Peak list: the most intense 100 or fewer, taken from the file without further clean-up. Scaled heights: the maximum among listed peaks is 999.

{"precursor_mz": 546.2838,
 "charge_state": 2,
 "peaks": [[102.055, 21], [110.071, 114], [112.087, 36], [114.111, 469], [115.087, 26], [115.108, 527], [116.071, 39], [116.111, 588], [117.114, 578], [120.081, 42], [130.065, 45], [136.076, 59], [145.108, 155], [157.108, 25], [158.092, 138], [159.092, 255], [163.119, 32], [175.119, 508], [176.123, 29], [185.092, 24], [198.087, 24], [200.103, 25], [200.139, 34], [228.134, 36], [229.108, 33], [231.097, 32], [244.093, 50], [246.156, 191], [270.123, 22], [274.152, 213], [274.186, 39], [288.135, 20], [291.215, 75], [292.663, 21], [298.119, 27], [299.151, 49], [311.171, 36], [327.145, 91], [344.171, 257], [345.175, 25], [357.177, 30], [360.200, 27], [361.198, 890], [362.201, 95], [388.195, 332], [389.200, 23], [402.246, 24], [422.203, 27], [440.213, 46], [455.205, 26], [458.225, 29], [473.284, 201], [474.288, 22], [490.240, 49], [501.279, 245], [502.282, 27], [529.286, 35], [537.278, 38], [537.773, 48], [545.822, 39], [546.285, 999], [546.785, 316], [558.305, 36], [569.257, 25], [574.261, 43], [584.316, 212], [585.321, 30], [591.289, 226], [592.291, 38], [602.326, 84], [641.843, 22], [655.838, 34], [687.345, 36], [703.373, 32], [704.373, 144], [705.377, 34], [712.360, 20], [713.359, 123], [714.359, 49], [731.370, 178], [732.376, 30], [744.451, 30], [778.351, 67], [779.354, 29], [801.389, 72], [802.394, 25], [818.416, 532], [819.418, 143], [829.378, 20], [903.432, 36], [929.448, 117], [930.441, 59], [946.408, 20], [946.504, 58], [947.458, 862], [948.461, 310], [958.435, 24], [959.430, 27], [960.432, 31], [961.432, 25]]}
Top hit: (itraq4)-ENITEWR
Est. probability: 99%
Chemical formula: C45[13C]3H74N13[15N]O15
Monoisotopic mass: 1090.5529 Da
Intensity explained: 76%
Protein match: Ribose-phosphate pyrophosphokinase 2 (Prps2, Q9CS42)
Taxon: Mus musculus
Observed mass: 1090.553 Da
Stretches of unproven order: none
Ion assignments: 102.055 [imm. E], 112.087 [imm. R-NH3], 114.111 [reporter], 115.108 [reporter], 116.111 [reporter], 117.114 [reporter], 145.108 [tag ion], 157.108 [y1-H2O], 158.092 [y1-NH3], 159.092 [imm. W], 175.119 [y1], 176.123 [y1 isotope], 200.139 [internal NI-CO], 228.134 [internal NI], 231.097 [internal TE], 246.156 [a1], 274.152 [b1], 344.171 [y2-NH3], 345.175 [y2-NH3 isotope], 360.200 [a2], 361.198 [y2], 362.201 [y2 isotope], 388.195 [b2], 389.200 [b2 isotope], 458.225 [internal NITE], 473.284 [a3], 474.288 [a3 isotope], 490.240 [y3], 501.279 [b3], 502.282 [b3 isotope], 537.278 [precursor-H2O++], 537.773 [precursor-NH3++], 546.285 [precursor++], 546.785 [precursor++ isotope], 574.261 [y4-NH3], 584.316 [b4-H2O], 585.321 [b4-H2O isotope], 591.289 [y4], 592.291 [y4 isotope], 602.326 [b4], 687.345 [y5-NH3], 703.373 [a5], 704.373 [y5], 705.377 [y5 isotope], 713.359 [b5-H2O], 714.359 [b5-H2O isotope], 731.370 [b5], 732.376 [b5 isotope], 801.389 [y6-NH3], 802.394 [y6-NH3 isotope], 818.416 [y6], 819.418 [y6 isotope]

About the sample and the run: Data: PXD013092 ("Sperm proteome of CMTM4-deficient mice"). The sample was prepared from Mus musculus. The sample: material: sperm; itraq mix: Cmtm4 knockout and wild type. Protease for the digest: trypsin. Spectra were acquired on Q Exactive.